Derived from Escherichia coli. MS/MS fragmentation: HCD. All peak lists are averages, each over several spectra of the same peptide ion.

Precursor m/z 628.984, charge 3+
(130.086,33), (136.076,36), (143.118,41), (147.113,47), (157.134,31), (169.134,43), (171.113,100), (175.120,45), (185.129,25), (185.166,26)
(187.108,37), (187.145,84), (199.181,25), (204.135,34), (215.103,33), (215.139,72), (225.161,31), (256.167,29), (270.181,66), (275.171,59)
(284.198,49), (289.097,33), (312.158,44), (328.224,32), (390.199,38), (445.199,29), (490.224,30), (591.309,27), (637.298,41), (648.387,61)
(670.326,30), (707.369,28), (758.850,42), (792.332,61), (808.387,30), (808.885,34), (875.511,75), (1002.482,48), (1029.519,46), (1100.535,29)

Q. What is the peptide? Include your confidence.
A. IGVVC[Carbamidomethyl]QQAGGHAAFVDAGK (almost certain)

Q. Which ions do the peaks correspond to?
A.
y1-NH3	130.09
a2	143.12
y1	147.11
b2	171.11
y2-NH3	187.11
y2	204.14
internal GVV	256.17
b3	270.18
y3	275.17
y4	390.20
y14-NH3++	670.33
y7	707.37
y15++	758.85
y16++	808.39
y16++ M+1	808.89
y11	1029.52
y12	1100.54

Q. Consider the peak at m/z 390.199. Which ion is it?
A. The signal at m/z 390.199 is annotated y4: the last 4 residues (DAGK), charge 1+.

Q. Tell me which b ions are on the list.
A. b2 and b3.

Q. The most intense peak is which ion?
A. m/z 171.113 is due to b2, that is, the first 2 residues (IG), charge 1+.